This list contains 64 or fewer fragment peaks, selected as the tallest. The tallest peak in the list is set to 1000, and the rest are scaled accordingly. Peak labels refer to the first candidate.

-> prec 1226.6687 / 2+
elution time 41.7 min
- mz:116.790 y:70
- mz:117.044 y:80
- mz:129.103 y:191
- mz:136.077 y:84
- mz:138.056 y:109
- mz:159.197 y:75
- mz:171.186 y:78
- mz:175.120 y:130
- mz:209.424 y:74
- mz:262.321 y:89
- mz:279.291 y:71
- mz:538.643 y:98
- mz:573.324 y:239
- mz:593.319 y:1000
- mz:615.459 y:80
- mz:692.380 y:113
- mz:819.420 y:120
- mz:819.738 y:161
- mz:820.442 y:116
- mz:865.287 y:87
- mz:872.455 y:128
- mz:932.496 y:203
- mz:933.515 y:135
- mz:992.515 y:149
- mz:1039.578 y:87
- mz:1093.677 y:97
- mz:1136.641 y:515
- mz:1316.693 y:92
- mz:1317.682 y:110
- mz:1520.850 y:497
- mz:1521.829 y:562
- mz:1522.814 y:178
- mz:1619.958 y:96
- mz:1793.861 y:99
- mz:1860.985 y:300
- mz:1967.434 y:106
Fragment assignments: Y immonium at 136.08, y1 at 175.12, y5 at 593.32, y6 at 692.38, b7 at 819.42, b16-17^2+ at 872.46, b8 at 932.50, y9 at 1039.58, y10 at 1136.64, b12 at 1316.69, y14 at 1520.85
Best candidate: IKLDGYELPSSLPPHLVPPSHR (confidence 0.90)
Modifications: none
Elemental formula: C113H178N30O31
Calculated monoisotopic mass: 2451.3274 Da
Precursor error: -1.9 ppm
Share of listed intensity explained: 46%
Bonds covered: 7 of 21
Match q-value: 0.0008
Protein's organism: Homo sapiens
Neutral mass: 2451.323 Da

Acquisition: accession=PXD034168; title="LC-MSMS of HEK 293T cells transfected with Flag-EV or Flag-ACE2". Species of origin: Homo sapiens. Digestion: trypsin. Spectra from Q Exactive HF, fragmentation method HCD.